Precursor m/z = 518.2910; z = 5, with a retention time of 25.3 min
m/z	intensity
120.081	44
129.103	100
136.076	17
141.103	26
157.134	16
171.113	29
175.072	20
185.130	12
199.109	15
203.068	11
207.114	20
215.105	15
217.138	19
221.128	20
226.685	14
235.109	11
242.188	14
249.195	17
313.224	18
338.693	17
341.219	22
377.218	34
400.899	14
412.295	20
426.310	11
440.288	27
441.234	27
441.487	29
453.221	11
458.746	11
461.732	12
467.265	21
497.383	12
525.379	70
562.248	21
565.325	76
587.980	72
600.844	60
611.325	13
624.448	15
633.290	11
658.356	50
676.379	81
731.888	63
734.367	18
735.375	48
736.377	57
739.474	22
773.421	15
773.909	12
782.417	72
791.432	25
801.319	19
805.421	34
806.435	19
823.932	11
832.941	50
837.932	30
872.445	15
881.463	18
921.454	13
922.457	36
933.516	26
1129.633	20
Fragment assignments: y1-H2O+ at 129.103 | y5+ at 676.379 | y9++ at 565.325 | y13++ at 782.417 | y15+++ at 587.980 | b5+ at 525.379 | y12++ at 731.888 | y10++ at 600.844 | y11++ at 658.356 | y14++ at 832.941 | imm F at 120.081 | y6+ at 805.421 | y9+++ at 377.218 | int PT-CO at 171.113 | y7+ at 933.516 | b7+ at 739.474 | y7++ at 467.265 | int KAIV at 412.295 | y9+ at 1129.633 | int DS-CO at 175.072 | b3+ at 313.224 | y15++ at 881.463 | y5++ at 338.693 | int AI-CO at 157.134 | int VD at 215.105 | b6+ at 624.448 | int PT at 199.109 | y13-H2O++ at 773.421 | b2+ at 242.188 | y10+++ at 400.899 | int AI at 185.130 | a5+ at 497.383 | y13-NH3++ at 773.909 | b4+ at 426.310 | y14-H2O++ at 823.932 | int DS at 203.068 | int PTTFDA at 633.290 | y7-NH3++ at 458.746
Top hit: IKAIVVDSPTTFDAPVKEPERFK
Match confidence: confident, 99%
Modified residues: none
Elemental formula: C119H191N29O35
Theoretical neutral mass: 2586.4057 Da
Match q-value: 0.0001
From protein: Aldehyde:ferredoxin oxidoreductase (SAMN02745219_01163, A0A1M6EA57)
Measured neutral mass: 2586.419 Da
Stretches of unproven order: I1-K2, P15-V16, P19-K23

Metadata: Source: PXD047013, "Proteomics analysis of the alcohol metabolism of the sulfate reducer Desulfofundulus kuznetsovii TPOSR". Material from Desulfofundulus sp. TPOSR was analysed. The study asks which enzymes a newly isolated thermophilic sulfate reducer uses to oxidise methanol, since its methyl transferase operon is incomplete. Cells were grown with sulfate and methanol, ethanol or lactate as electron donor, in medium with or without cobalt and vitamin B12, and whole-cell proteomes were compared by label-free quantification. Recorded for this sample: strain: TPOSR (DSM 110707); genome: GCF_011393055.1; material: cells; treatment: lactate (20 mM) as electron donor; time: mid-exponential phase. Peptides were generated by digestion with trypsin. Note that the data were acquired on Orbitrap Exploris 480 with HCD fragmentation.